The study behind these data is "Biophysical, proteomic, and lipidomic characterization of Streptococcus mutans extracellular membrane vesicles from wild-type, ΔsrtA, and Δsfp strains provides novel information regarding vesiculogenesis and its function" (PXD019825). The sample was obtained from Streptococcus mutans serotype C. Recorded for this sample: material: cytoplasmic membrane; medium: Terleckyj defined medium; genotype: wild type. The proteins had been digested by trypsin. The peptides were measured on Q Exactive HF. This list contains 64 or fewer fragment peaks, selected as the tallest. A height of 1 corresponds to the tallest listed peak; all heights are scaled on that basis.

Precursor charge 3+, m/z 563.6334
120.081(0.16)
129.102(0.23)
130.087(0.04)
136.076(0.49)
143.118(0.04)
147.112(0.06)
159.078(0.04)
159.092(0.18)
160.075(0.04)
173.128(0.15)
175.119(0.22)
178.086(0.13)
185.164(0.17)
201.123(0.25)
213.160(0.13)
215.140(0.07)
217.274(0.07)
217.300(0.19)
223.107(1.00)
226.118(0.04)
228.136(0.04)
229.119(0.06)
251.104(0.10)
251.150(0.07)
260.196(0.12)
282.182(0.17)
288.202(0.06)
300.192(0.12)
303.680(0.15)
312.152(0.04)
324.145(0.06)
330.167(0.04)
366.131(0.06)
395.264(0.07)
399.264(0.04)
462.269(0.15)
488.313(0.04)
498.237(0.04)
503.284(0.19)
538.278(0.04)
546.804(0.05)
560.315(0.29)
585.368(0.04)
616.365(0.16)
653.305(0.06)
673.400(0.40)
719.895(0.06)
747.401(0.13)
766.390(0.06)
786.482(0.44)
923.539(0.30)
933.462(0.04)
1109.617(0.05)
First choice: SYDLTWHLIGSLQR 0.90
Elemental formula: C77H117N21O22; Calculated monoisotopic mass: 1687.8682 Da; Intensity explained: 61%; Bond coverage: 8 of 13; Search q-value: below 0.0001; Protein: Pyridoxal phosphate homeostasis protein (IGS65_005175, A0AAX1K0M3); Protein positions: 70-83; Taxon: Streptococcus mutans; Measured neutral mass: 1687.878 Da; Order not shown by the fragments: S1-Y2, L4-T5, G10-Q13
Assigned peaks:
223.107	a2
136.076	imm(Y)
786.482	y7
673.400	y6
923.539	y8
560.315	y5
201.123	int. SL
175.119	y1
159.092	imm(W)
173.128	int. SL-CO
462.269	y8++
251.104	b2
251.150	int. HL
215.140	int. LT
324.145	int. WH
229.119	int. DL
366.131	b3
719.895	y12++
546.804	y9-NH3++
1109.617	y9
330.167	int. DLT
538.278	int. LTWH
312.152	int. DLT-H2O